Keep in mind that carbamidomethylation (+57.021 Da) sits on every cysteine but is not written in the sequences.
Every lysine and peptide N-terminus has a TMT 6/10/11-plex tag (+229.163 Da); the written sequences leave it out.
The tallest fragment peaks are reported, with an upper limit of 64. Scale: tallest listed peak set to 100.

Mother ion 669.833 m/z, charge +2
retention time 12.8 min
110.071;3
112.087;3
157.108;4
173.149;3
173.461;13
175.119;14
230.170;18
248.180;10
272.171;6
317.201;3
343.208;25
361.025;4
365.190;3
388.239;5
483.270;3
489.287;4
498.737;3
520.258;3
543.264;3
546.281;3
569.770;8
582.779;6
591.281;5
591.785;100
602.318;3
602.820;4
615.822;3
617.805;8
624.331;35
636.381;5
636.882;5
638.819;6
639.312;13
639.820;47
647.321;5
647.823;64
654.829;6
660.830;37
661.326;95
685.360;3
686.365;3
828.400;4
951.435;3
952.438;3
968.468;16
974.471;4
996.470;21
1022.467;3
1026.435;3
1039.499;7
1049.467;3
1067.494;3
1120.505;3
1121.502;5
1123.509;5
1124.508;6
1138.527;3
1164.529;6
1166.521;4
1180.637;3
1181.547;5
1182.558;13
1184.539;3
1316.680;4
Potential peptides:
1. SATPVCEAPR + a sodium ion in place of a proton (+21.982 Da) (site open) (0.50)
2. something else (0.50)
Peak assignments: 112.087 is imm(R-NH3), 157.108 is y1-H2O, 175.119 is y1, 230.170 is intact tag, 272.171 is y2, 317.201 is b1, 343.208 is y3, 388.239 is b2, 489.287 is b3, 660.830 is prec-H2O^2, 661.326 is prec-NH3^2, 951.435 is y8, 952.438 is y8 isotope, 968.468 is a7, 996.470 is b7, 1022.467 is y9, 1039.499 is a8, 1067.494 is b8

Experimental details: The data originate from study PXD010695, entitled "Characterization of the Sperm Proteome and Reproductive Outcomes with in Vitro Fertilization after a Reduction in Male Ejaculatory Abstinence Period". Sample source (organism): Homo sapiens. Sample details: material: sperm from semen; clinical group: normal. Proteins were digested with trypsin. Spectra were recorded on Orbitrap Fusion using HCD fragmentation.